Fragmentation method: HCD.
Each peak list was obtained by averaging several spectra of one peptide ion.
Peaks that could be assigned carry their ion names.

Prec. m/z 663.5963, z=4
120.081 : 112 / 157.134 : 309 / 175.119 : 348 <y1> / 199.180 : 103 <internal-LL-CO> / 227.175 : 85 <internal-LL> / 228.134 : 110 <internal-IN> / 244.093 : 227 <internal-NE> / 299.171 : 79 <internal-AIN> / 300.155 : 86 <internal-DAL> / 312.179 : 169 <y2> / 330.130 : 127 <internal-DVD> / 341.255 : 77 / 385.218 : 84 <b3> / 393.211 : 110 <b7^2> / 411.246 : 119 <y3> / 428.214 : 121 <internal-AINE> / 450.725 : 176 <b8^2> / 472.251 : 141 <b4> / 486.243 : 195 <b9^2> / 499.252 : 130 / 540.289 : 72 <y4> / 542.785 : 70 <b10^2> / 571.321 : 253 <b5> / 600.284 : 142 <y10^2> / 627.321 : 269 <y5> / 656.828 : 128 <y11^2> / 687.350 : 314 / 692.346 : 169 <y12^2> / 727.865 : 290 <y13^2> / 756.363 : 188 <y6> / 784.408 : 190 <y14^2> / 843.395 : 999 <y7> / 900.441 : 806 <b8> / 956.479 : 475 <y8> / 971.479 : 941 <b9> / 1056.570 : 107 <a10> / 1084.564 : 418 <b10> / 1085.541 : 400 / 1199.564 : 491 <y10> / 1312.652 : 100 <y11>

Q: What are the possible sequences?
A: REVSVDVDALLAAINEISESEVHR (99%)

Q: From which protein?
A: Uncharacterized protein YodD (yodD, P64519), residues 13 to 36.

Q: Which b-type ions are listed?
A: b3, b4, b5, b7, b8, b9 and b10.

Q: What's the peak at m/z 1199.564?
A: Ion: y10. m/z: 1199.564. Corresponds to the last 10 residues (NEISESEVHR), charge 1+.

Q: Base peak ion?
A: The signal at m/z 843.395 corresponds to y7, namely the last 7 residues (SESEVHR), charge 1+.